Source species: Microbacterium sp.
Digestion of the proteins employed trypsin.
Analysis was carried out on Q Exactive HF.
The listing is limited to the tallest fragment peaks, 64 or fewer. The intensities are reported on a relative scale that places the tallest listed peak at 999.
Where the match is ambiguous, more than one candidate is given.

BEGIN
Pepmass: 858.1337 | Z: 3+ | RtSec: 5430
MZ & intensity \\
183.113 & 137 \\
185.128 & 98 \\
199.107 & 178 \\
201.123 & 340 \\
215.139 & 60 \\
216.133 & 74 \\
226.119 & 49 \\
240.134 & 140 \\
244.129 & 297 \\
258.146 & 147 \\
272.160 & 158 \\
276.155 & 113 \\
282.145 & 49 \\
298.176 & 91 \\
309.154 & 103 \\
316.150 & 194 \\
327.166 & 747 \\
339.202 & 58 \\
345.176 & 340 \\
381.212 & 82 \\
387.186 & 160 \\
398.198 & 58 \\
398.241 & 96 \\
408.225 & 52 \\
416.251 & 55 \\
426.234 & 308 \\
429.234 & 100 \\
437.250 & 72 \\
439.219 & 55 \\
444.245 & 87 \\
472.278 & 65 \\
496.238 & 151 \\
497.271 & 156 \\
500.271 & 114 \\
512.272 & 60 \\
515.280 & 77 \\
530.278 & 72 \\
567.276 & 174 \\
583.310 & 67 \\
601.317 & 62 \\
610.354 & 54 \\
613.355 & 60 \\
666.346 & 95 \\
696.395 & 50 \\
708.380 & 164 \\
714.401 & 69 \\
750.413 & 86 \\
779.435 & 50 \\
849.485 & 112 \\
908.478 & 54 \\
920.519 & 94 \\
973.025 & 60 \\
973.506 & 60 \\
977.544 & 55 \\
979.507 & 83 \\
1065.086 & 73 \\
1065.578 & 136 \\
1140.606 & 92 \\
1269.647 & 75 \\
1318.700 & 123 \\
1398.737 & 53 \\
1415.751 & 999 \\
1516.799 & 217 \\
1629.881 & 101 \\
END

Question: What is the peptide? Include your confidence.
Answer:
- SGVTVALSDILTPPNKAEIVAGYEK (0.99)

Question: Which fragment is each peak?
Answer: 183.113 int. VT-18, 185.128 int. AL, 199.107 int. TP, 201.123 int. VT, 215.139 int. LT, 216.133 a3, 226.119 b3-18, 244.129 b3, 258.146 y2-18, 272.160 int. TVA, 276.155 y2, 309.154 int. PPN, 316.150 int. LSD, 327.166 b4-18, 345.176 b4, 381.212 y7-18^2, 387.186 int. ALSD, 416.251 a5, 426.234 b5-18, 429.234 int. LSDI, 437.250 int. PPNK, 439.219 y3, 444.245 b5, 496.238 y4, 497.271 b6-18, 515.280 b6, 567.276 y5, 610.354 b7-18, 666.346 y6, 708.380 y13^2, 779.435 y7, 908.478 y8, 973.025 y18^2, 979.507 y9, 1065.086 y20^2, 1140.606 b23-17^2, 1318.700 y12, 1398.737 y13-17, 1415.751 y13, 1516.799 y14, 1629.881 y15

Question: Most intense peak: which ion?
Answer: At m/z 1415.751: y13, corresponding to the last 13 residues (PPNKAEIVAGYEK), charge 1+.

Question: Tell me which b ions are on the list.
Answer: b3, b4, b5 and b6.

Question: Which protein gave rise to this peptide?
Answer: DNA-directed RNA polymerase subunit beta' (rpoC, A0AAJ5VCT3, Microbacterium maritypicum), residues 710 to 734 (other genes whose proteins hold it: 1).